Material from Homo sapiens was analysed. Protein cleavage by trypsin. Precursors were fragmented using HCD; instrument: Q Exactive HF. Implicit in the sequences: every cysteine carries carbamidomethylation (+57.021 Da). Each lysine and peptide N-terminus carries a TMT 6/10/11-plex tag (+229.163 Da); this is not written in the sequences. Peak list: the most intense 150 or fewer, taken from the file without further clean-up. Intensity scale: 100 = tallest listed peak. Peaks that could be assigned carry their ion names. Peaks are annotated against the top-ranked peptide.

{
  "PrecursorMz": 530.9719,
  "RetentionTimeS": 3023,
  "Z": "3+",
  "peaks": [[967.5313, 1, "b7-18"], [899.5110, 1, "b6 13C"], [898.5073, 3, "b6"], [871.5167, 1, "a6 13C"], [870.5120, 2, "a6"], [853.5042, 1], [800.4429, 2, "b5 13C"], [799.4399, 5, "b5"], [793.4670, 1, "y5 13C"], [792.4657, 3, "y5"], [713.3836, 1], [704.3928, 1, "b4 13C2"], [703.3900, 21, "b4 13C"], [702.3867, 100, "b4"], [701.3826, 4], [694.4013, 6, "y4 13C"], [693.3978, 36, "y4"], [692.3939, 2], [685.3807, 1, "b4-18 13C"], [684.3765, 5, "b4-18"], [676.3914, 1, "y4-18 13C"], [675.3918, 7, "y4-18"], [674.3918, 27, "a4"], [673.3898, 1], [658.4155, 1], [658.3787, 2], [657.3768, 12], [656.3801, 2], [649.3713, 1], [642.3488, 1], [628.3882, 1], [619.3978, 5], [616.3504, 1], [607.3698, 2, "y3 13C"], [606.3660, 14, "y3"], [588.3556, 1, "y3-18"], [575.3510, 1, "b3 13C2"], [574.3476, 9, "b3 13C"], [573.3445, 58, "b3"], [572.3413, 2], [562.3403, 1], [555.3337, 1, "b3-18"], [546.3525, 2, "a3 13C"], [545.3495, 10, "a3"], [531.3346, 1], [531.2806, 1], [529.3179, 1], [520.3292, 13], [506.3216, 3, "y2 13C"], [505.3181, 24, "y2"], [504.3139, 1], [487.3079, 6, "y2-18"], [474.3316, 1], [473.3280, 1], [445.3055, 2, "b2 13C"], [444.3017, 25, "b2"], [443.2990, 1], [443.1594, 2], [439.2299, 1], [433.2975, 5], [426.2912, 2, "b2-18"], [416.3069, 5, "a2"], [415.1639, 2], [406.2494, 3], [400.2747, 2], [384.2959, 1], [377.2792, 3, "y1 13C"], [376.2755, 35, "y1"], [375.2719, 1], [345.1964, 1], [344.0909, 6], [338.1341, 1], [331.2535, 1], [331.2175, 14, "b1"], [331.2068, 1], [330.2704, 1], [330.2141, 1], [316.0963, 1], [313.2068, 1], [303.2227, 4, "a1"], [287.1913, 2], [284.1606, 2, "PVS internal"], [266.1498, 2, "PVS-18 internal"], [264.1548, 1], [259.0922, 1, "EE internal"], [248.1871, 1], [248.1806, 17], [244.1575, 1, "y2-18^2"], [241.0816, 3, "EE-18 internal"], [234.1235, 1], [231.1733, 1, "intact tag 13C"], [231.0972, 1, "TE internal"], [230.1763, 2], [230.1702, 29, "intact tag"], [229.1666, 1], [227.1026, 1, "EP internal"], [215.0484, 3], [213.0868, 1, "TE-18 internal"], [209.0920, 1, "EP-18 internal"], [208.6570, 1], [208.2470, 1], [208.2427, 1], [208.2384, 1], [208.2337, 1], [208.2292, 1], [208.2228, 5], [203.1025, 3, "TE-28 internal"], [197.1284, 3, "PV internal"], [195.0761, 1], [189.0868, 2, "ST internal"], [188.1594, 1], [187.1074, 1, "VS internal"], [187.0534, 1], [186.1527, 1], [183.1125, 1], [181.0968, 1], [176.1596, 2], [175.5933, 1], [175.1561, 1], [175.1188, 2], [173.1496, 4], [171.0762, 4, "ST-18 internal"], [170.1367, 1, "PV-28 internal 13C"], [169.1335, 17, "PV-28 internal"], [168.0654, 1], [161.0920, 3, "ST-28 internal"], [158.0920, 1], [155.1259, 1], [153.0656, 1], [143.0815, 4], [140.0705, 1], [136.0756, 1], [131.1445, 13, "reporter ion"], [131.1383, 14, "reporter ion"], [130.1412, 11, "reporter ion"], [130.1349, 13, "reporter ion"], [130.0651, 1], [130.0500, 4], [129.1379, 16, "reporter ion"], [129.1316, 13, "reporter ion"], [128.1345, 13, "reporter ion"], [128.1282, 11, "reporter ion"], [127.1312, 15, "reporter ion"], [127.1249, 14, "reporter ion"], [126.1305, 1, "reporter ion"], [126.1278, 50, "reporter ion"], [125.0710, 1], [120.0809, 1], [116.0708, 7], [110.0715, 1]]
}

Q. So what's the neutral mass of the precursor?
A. A neutral mass of 1589.894 Da follows from (m/z − 1.00728) × 3.

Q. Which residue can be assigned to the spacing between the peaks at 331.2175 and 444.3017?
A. The distance between the peaks is 113.0842, which fits the residue mass of leucine or isoleucine (L/I), 113.0841.

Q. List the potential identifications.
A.
1. TLEEPVSTEK | firm, 99%

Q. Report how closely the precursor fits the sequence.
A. Theoretical m/z = 530.9712, thus error = +1.3 ppm.

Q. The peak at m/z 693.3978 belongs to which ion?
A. The peak at m/z 693.3978 comes from y4, that is, the last 4 residues (STEK), charge 1+.

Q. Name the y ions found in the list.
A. y1, y2, y3, y4 and y5.